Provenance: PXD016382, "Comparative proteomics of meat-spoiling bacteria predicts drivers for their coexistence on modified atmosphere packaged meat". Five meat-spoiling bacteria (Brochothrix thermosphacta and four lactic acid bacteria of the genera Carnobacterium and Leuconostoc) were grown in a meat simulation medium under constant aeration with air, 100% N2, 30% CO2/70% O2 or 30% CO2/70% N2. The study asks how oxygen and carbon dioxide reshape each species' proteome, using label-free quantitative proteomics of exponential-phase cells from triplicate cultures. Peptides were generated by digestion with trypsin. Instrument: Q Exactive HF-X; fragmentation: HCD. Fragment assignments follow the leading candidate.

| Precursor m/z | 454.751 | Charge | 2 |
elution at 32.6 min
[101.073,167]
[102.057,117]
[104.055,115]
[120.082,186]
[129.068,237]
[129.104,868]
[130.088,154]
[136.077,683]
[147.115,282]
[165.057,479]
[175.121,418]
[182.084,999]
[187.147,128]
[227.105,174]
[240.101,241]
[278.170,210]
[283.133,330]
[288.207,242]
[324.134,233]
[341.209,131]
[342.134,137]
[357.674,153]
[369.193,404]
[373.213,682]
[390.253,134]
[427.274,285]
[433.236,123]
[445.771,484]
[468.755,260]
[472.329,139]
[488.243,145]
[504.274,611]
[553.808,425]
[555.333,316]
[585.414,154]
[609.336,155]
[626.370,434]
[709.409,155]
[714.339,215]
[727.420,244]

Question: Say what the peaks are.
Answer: 182.08 is y1 | 283.13 is y2 | 427.27 is b5 | 555.33 is b6 | 278.17 is b6(2+) | 626.37 is b7 | 727.42 is b8 | 709.41 is b8-H2O | 101.07 is Q immonium | 136.08 is Y immonium

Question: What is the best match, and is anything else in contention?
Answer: KGAGIQATY 98%